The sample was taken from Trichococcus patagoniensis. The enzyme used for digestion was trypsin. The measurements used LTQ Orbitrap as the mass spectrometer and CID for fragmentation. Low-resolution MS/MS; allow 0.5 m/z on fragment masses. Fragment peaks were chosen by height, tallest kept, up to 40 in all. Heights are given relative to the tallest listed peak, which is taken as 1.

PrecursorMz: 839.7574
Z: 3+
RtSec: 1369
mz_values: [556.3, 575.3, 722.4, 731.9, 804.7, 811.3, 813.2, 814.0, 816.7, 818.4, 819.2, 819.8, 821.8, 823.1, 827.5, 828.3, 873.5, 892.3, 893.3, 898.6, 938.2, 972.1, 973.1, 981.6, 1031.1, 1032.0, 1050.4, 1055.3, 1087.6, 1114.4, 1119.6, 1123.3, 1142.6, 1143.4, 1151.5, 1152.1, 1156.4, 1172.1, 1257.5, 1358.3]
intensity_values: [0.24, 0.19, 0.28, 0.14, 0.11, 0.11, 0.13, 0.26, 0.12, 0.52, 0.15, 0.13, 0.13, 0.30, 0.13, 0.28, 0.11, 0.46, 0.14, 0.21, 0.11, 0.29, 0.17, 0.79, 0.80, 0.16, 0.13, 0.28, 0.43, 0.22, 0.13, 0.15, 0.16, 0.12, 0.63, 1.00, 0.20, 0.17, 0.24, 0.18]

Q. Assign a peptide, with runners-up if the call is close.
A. SKGALVSTETGKTTTYGIM[Oxidation]GVEDR
Match probability: 99%

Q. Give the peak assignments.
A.
1031.1  y19 2+
981.6  y18 2+
1151.5  y22 2+
818.4  y7-NH3
892.3  y8
1087.6  y20 2+
823.1  y15 2+
972.1  b19 2+
722.4  y6
1055.3  y9
1257.5  y11
556.3  b6
898.6  b18 2+
1156.4  y10
575.3  y5
1172.1  b23 2+
1142.6  y22-H2O 2+ or b12-NH3
1123.3  y21 2+
731.9  b15 2+
893.3  y8 13C
813.2  b16 2+
1050.4  b21 2+
938.2  y17 2+
873.5  b9

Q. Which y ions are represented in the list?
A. y5, y6, y8, y9, y10, y11, y15, y17, y18, y19, y20, y21 and y22.

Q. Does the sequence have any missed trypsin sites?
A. The peptide has 2, after K2 and K12.